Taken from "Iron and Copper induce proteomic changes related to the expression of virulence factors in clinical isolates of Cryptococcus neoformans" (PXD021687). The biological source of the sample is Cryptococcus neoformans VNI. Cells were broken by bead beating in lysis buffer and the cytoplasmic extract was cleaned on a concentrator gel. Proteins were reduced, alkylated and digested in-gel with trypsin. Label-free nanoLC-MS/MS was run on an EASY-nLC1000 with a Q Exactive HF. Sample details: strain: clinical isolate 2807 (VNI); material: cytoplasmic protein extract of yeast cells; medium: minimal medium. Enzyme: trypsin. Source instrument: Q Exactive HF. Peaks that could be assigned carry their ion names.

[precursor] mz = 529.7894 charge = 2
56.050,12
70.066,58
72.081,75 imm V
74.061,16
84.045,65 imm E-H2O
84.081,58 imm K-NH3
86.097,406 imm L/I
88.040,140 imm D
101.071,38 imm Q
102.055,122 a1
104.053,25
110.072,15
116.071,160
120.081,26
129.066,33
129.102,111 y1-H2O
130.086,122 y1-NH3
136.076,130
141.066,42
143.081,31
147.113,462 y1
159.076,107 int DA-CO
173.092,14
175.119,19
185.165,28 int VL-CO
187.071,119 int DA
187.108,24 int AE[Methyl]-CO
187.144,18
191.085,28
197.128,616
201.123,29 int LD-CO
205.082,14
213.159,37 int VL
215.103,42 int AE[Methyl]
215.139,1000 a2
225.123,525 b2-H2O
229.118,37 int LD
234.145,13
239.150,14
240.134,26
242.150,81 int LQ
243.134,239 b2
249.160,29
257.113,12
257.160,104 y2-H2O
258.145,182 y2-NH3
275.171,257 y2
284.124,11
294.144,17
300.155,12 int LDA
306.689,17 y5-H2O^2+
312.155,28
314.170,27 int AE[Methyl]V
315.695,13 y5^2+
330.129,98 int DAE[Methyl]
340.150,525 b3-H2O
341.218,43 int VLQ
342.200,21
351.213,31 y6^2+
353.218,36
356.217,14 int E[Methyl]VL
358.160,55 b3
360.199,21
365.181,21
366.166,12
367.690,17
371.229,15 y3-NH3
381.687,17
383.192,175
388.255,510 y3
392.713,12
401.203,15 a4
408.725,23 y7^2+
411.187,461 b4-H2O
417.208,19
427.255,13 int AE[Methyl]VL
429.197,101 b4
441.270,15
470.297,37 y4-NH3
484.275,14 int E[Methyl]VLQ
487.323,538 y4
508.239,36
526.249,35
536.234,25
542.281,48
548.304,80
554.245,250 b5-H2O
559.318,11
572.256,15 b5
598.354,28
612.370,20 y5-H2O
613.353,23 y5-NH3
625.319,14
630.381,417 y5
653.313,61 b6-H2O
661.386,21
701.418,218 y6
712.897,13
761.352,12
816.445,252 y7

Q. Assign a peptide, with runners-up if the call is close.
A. ELDAE[Methyl]VLQK
Probability correct: 0.90

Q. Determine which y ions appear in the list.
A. y1, y2, y3, y4, y5, y6 and y7.

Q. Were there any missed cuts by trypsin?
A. No site was missed.